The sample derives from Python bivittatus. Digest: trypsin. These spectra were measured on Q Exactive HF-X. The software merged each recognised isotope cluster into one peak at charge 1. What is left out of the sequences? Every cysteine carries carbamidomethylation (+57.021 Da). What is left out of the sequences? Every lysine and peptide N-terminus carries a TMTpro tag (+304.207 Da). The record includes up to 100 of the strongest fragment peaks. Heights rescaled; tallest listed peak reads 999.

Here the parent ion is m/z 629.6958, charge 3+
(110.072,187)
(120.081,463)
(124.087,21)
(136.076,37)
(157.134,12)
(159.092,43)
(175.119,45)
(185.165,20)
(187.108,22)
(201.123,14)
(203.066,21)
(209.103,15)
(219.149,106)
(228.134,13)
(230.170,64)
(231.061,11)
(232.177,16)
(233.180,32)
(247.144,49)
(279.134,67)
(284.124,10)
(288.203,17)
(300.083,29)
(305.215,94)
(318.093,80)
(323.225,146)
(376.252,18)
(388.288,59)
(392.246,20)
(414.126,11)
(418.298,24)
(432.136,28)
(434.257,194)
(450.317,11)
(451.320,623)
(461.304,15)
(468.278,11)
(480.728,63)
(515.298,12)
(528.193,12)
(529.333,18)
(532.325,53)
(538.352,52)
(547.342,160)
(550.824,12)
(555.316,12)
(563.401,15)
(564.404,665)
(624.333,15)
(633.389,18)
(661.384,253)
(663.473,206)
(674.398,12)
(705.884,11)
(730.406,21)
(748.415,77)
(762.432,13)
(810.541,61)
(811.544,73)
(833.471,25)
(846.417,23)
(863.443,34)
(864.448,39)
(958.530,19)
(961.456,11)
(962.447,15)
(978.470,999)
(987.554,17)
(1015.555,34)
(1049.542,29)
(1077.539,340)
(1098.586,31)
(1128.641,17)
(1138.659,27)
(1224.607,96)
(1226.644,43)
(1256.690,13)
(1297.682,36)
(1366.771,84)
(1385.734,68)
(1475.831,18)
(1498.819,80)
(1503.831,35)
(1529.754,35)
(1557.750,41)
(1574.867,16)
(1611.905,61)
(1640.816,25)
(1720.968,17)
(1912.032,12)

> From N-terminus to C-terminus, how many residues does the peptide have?
Peptide length = 11 residues.

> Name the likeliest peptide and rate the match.
ELNSN[Deamidated]DVFVLK
P(correct): 99%

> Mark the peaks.
120.081 = imm F; 203.066 = internal SN[Deamidated]; 219.149 = internal VF-CO; 228.134 = internal LN; 231.061 = internal N[Deamidated]D; 247.144 = internal VF; 300.083 = internal SN[Deamidated]D-H2O; 305.215 = cleaved tag; 318.093 = internal SN[Deamidated]D; 432.136 = internal NSN[Deamidated]D; 434.257 = b1+; 451.320 = y1+; 529.333 = b2-H2O+; 547.342 = b2+; 564.404 = y2+; 633.389 = a3+; 661.384 = b3+; 663.473 = y3+; 730.406 = b4-H2O+; 748.415 = b4+; 810.541 = y4+; 846.417 = b5-NH3+; 863.443 = b5+; 978.470 = b6+; 1049.542 = a7+; 1077.539 = b7+; 1224.607 = b8+